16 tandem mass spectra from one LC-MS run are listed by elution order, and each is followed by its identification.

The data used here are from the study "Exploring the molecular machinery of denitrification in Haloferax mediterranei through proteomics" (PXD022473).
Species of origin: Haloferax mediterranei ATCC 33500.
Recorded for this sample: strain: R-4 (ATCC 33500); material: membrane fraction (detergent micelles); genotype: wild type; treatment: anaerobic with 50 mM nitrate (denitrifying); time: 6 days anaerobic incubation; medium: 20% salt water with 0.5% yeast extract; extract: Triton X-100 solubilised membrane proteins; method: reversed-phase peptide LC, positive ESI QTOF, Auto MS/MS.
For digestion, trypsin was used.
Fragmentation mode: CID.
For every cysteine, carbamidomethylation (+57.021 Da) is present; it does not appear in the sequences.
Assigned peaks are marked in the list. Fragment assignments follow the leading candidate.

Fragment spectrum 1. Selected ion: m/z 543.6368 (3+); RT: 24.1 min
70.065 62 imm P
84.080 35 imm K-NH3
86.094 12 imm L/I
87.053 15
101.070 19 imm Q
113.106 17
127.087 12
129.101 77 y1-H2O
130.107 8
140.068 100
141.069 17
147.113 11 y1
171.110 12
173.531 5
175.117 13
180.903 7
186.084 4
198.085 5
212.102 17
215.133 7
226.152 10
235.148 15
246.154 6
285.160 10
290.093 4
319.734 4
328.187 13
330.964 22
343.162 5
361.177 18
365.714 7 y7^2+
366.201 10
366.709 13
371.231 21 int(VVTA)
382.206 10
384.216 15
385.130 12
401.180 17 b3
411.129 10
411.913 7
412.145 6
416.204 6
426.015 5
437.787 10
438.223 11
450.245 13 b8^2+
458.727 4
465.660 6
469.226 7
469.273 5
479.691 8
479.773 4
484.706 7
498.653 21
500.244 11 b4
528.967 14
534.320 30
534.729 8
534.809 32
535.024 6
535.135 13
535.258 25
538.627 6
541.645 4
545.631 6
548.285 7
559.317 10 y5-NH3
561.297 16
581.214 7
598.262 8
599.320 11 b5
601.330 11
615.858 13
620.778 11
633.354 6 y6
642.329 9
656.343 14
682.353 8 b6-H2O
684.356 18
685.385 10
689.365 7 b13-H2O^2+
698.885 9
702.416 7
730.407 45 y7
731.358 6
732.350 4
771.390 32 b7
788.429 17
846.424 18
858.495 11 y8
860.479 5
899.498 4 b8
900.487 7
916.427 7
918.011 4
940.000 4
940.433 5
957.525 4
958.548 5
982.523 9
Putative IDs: {"REDVVTAKPGQTISK": "very strong"}

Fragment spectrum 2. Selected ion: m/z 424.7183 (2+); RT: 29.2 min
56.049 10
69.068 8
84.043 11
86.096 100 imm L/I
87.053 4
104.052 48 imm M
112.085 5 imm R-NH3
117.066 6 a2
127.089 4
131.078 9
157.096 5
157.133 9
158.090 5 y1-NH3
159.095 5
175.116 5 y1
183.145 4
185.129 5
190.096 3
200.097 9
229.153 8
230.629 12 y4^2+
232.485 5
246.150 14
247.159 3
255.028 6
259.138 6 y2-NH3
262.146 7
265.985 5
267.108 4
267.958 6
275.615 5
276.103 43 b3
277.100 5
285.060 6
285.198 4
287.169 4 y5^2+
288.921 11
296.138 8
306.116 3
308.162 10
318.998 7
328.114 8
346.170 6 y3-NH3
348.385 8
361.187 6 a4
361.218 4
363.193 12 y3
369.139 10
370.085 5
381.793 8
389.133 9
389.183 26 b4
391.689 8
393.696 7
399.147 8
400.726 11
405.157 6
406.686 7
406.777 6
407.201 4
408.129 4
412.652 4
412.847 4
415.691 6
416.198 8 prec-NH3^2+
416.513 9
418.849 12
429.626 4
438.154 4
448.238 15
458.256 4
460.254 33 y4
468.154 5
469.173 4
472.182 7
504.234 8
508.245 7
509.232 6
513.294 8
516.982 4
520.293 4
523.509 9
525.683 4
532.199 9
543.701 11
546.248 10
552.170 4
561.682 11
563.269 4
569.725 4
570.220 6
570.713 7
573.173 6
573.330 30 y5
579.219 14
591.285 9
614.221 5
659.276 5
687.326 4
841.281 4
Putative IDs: {"SGMLPSTR": "strong"}

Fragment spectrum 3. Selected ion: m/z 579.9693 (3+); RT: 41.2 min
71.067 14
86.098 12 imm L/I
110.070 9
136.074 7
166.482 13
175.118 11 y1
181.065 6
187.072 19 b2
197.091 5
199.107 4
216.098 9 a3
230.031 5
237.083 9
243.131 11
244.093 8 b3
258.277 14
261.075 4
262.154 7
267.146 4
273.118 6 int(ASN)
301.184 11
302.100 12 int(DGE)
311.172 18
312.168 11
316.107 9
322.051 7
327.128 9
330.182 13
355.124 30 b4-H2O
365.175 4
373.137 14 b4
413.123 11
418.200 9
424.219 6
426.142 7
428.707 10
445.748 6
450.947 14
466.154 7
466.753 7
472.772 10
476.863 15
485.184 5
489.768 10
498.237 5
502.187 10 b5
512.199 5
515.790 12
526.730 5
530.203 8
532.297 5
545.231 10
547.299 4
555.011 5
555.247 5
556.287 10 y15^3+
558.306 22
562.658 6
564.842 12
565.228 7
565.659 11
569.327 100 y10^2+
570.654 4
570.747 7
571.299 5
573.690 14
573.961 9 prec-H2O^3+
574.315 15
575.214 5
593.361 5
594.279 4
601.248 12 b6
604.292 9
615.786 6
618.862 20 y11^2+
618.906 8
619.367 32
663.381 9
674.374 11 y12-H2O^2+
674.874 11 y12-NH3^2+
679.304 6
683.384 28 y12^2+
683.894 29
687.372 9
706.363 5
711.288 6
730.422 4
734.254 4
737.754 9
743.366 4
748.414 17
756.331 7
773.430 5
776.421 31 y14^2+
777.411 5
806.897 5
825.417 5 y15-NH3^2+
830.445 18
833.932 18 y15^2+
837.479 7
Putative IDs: {"ADGEEVPRPLQASNVR": "strong"}

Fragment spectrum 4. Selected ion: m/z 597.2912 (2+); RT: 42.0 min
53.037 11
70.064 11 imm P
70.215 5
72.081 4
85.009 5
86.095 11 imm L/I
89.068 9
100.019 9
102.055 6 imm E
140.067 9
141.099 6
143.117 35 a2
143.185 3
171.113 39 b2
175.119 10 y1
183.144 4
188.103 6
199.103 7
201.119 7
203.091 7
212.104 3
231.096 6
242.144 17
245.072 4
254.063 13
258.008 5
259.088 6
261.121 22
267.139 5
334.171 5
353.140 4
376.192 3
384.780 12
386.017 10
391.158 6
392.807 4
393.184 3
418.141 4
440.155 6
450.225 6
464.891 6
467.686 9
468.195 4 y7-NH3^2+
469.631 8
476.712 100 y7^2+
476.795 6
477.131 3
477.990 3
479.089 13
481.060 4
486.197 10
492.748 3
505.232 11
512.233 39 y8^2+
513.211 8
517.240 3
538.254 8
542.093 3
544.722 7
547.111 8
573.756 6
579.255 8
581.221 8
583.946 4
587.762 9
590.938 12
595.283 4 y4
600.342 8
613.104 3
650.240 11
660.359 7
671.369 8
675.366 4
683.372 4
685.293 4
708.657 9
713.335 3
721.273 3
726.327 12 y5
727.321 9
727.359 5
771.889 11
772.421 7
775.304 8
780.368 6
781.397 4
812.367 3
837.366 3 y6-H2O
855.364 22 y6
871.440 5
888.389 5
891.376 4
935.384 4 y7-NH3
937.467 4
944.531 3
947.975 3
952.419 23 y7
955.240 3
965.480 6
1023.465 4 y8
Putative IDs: {"GLAPEMYEQR": "strong"}

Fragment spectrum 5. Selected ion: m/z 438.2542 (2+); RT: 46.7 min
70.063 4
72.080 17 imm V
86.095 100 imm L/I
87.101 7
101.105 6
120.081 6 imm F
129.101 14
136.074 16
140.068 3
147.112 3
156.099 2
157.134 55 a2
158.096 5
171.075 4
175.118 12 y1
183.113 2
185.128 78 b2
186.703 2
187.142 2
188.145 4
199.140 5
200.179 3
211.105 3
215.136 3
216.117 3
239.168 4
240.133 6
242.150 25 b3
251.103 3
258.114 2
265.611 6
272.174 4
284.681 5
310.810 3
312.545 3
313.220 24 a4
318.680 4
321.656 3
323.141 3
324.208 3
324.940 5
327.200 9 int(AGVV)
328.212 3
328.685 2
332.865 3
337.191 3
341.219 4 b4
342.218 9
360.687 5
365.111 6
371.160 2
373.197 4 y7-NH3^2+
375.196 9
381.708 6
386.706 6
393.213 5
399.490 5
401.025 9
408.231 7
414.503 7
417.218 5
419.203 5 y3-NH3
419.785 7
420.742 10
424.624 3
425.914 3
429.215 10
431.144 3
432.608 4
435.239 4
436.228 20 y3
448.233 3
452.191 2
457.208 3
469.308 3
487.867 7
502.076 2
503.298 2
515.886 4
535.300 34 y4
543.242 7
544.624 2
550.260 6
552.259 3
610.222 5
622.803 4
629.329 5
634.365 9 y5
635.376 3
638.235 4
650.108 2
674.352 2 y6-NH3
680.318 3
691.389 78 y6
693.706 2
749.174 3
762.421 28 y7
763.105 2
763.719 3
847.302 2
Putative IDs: {"LAGVVFNR": "strong"}

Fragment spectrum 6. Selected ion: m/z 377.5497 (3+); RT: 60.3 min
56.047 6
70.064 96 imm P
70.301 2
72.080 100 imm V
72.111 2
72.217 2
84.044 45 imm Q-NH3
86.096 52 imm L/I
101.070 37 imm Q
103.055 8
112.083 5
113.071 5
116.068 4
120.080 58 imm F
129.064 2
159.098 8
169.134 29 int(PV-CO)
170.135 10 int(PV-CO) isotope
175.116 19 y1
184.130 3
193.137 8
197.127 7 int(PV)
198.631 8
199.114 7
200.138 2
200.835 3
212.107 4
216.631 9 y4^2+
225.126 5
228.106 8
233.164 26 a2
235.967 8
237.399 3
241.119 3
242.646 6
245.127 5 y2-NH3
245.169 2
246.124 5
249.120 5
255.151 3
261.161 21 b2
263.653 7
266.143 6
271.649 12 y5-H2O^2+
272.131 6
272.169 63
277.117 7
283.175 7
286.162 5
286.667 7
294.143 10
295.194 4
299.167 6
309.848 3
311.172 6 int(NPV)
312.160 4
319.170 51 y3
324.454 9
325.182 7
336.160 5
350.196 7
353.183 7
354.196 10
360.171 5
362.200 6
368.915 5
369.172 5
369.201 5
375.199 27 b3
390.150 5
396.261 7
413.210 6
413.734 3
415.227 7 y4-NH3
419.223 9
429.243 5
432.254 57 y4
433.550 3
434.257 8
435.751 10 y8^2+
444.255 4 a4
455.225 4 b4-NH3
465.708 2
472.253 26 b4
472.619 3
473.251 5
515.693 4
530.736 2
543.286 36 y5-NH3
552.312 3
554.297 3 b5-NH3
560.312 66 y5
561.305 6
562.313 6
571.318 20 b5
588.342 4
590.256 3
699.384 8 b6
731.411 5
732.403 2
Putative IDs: {"FLNPVQIGSR": "very strong"}

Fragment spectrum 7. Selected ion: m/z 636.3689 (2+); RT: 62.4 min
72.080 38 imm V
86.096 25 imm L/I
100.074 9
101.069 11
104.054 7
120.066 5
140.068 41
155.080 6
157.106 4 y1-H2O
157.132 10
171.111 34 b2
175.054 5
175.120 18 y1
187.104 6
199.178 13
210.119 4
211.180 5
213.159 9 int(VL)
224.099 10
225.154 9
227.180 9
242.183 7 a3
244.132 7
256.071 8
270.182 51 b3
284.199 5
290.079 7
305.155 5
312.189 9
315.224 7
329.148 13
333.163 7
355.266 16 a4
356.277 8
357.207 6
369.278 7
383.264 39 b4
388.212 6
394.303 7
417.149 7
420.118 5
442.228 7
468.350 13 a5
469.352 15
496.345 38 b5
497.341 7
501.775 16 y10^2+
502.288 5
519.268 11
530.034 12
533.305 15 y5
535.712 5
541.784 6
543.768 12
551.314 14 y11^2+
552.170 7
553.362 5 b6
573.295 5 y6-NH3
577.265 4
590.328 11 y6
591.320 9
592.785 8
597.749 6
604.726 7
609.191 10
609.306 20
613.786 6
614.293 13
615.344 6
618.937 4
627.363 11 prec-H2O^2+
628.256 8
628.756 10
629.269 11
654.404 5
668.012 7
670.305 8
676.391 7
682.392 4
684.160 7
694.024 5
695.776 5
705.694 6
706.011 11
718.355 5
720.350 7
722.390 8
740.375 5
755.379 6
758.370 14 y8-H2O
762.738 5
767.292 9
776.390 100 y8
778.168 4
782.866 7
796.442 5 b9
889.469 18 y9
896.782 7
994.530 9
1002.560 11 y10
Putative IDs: {"IGVLIGEGGSTLR": "very strong"}

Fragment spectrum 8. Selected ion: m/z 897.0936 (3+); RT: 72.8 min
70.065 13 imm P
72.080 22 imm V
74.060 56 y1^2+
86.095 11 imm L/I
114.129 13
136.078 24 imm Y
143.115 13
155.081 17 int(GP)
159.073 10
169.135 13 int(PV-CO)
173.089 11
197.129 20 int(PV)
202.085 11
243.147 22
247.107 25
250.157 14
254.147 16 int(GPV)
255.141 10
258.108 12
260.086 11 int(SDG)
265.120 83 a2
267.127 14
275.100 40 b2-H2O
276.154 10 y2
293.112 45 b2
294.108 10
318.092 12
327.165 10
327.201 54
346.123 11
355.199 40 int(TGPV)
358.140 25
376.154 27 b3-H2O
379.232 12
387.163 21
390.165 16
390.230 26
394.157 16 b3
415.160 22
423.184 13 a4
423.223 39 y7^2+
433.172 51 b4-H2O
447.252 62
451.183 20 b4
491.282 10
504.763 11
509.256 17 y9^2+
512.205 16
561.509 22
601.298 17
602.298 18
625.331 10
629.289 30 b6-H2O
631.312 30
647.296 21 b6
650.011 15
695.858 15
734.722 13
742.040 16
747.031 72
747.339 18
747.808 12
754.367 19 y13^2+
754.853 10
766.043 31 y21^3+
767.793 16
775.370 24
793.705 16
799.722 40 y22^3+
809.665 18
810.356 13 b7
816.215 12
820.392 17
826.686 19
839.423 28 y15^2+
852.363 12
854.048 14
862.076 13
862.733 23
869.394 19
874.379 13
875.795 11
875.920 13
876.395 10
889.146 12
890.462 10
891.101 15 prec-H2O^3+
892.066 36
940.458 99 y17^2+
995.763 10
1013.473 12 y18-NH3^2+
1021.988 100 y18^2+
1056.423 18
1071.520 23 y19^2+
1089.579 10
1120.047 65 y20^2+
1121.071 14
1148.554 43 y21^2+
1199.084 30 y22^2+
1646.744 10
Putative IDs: {"EYTGPVYSDGIYLVDGDGNRIEEK": "very strong"}

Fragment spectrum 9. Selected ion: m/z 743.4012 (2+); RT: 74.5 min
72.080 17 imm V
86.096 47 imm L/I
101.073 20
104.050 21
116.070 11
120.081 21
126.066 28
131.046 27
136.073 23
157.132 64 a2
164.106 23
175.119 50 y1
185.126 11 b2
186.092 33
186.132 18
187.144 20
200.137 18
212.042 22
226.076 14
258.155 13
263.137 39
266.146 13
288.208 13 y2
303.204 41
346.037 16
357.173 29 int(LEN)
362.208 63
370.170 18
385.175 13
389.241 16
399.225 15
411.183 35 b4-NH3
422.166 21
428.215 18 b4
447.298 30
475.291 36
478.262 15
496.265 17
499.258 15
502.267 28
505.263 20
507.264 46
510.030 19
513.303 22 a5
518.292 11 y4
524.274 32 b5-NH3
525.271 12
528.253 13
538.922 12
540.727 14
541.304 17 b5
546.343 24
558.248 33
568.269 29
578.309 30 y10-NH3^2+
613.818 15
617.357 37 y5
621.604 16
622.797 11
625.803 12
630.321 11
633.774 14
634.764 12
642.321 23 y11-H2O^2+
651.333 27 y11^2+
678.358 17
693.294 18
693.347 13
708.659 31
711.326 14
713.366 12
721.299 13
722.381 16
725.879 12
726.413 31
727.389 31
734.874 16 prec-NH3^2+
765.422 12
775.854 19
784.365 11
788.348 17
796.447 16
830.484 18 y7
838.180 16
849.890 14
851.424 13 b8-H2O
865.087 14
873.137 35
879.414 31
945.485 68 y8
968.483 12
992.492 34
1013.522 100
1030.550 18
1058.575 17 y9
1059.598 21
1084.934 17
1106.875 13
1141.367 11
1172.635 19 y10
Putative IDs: {"ALENIDNVVETIR": "very strong"}

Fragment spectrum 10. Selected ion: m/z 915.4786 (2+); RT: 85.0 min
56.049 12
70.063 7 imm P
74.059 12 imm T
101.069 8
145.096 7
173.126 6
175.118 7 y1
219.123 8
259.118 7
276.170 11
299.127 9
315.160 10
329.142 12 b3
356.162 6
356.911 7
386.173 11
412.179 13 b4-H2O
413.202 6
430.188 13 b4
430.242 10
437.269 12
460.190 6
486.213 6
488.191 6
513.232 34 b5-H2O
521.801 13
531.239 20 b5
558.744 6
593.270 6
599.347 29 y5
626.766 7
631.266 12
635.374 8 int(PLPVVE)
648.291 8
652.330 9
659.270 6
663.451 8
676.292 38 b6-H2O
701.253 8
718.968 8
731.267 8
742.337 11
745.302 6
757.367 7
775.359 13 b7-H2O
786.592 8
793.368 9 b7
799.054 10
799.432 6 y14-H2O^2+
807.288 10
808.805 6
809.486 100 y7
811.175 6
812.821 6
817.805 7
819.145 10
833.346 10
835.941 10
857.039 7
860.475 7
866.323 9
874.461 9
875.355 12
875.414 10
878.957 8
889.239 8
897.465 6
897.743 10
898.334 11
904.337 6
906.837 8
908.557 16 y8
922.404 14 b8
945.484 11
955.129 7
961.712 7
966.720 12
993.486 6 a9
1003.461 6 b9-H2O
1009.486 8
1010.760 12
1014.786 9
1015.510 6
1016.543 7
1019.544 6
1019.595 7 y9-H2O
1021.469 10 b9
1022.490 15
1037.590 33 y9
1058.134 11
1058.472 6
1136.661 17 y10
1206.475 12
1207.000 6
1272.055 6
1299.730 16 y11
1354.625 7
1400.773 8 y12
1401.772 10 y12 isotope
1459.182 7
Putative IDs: {"DVNTTYVEVPLPVVER": "strong"}

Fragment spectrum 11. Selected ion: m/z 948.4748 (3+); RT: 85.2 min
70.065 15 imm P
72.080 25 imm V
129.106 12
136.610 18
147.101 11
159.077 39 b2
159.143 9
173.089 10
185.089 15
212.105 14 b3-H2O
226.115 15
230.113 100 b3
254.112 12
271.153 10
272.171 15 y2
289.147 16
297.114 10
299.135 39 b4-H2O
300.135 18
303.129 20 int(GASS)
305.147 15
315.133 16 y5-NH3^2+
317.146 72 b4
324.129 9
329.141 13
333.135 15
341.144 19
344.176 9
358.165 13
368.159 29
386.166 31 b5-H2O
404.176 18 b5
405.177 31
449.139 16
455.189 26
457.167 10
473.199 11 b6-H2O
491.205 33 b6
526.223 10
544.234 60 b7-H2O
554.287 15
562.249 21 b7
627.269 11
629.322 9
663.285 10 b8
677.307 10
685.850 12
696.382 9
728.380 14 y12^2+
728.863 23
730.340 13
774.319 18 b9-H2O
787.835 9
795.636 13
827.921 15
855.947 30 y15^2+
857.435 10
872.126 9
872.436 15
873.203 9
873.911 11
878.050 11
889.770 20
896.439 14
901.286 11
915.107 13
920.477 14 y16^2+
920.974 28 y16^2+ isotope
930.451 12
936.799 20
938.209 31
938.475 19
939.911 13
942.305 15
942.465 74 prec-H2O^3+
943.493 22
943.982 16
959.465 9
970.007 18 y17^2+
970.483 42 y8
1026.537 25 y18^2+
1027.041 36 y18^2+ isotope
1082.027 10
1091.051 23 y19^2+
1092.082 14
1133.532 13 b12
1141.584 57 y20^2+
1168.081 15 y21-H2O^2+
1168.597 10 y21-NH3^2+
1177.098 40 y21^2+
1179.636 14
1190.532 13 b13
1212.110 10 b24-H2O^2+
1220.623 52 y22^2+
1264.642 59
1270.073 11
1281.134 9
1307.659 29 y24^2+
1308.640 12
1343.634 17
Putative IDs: {"TGASSSATELVEGVVLDKEPINENMPR": "very strong"}

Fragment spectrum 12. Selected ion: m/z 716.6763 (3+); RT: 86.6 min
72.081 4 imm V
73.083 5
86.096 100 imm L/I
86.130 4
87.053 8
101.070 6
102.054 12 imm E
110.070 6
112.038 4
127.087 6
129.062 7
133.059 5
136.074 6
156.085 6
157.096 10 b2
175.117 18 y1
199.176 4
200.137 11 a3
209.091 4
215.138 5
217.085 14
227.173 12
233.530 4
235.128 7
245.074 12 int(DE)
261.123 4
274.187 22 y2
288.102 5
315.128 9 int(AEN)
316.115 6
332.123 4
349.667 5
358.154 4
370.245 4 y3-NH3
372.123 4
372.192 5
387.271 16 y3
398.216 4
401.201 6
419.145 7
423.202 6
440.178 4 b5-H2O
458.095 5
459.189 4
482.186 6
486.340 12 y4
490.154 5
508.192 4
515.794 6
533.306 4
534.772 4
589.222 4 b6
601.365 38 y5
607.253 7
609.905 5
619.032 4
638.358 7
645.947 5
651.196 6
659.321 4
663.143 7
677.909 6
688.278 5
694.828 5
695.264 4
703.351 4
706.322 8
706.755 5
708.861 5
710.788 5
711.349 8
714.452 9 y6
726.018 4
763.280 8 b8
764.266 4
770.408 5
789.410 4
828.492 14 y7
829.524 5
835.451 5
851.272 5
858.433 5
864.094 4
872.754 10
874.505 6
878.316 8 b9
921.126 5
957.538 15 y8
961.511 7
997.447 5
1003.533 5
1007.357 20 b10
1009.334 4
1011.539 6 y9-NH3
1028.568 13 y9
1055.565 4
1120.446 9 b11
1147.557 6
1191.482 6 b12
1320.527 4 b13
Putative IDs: {"VGADDMSSDEIAENIDVIVR": "very strong"}

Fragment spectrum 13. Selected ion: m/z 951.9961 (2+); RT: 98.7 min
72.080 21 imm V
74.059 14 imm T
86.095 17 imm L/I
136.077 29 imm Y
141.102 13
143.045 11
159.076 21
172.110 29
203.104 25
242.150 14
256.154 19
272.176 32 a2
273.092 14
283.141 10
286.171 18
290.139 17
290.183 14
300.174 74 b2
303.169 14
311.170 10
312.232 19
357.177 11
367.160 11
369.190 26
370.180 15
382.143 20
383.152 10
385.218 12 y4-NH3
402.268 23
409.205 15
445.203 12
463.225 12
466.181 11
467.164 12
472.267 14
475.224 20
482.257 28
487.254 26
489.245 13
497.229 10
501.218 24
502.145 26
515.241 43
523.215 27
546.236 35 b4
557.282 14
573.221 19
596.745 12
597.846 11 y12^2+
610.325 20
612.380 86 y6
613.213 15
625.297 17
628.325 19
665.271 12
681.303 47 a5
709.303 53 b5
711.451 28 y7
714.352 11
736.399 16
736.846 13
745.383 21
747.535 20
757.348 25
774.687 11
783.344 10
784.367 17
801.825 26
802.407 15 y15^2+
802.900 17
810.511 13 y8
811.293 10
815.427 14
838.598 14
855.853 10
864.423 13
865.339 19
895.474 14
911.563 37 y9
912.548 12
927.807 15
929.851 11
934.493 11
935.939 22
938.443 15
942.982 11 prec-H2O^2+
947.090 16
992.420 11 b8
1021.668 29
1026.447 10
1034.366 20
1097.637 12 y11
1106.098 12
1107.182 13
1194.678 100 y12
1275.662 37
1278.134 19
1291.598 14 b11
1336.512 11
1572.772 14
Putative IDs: {"WLMDYPDATVVPIVGAR": "very strong"}

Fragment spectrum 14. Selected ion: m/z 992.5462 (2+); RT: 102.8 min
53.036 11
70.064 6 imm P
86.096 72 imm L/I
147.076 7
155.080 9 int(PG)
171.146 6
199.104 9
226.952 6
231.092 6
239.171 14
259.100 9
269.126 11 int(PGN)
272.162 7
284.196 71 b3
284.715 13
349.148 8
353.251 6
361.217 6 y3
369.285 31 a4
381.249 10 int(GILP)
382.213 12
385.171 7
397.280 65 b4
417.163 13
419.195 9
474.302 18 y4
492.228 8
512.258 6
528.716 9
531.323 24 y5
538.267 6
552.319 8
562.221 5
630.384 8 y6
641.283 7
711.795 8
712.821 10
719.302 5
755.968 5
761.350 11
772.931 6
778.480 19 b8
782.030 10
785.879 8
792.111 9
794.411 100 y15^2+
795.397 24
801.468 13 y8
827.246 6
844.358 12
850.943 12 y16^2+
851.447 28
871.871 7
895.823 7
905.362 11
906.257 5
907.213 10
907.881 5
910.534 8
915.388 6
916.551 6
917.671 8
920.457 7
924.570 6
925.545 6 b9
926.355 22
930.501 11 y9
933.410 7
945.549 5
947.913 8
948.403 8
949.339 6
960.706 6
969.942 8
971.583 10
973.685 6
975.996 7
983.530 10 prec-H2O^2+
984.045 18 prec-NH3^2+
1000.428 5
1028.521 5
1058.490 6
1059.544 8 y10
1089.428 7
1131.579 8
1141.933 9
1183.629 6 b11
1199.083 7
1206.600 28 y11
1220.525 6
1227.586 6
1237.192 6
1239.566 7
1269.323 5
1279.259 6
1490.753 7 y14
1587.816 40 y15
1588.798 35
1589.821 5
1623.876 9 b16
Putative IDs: {"LGILPGNIFEEGNVGLVSR": "very strong"}

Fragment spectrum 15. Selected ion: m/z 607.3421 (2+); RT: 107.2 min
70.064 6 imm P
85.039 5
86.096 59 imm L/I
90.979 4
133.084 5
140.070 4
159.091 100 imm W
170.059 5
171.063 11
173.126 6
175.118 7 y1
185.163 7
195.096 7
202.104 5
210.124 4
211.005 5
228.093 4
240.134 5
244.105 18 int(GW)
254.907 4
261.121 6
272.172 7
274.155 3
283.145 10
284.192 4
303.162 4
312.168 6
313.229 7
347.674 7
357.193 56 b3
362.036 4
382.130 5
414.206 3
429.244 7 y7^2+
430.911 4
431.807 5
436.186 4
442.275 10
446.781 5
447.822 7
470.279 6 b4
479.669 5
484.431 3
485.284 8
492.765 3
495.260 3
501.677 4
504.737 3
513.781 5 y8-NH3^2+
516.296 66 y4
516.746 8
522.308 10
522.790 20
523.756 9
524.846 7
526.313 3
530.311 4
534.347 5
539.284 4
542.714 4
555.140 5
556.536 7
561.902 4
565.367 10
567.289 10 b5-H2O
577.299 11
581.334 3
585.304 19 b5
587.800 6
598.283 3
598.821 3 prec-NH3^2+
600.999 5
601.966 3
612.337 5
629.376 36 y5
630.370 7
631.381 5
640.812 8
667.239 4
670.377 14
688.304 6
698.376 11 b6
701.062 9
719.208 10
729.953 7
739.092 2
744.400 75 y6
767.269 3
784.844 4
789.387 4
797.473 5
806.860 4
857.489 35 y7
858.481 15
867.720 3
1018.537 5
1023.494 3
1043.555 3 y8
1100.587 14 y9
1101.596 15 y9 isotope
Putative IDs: {"IGWLDIPMLR": "very strong"}

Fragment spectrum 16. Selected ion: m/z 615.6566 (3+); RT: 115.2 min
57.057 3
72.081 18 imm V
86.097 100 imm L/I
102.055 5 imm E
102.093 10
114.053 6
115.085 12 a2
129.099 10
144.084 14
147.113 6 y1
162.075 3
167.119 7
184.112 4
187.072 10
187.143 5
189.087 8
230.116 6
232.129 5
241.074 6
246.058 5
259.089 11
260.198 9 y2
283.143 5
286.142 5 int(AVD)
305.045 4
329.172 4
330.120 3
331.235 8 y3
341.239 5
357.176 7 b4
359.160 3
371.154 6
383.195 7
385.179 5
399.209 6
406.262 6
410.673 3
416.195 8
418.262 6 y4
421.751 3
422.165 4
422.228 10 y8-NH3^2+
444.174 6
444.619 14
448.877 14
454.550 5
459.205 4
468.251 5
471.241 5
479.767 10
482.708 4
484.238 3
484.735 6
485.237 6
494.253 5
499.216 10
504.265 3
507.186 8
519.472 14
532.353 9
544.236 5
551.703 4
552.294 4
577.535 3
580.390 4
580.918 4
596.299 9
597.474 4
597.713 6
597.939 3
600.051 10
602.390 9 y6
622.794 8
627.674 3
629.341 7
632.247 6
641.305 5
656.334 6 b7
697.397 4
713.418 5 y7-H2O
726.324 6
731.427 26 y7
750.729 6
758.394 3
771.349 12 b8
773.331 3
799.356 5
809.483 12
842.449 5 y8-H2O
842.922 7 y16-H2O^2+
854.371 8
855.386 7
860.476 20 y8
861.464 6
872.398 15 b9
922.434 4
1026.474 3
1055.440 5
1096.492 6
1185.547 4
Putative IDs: {"AAVDADIDTIEEALSALK": "very strong"}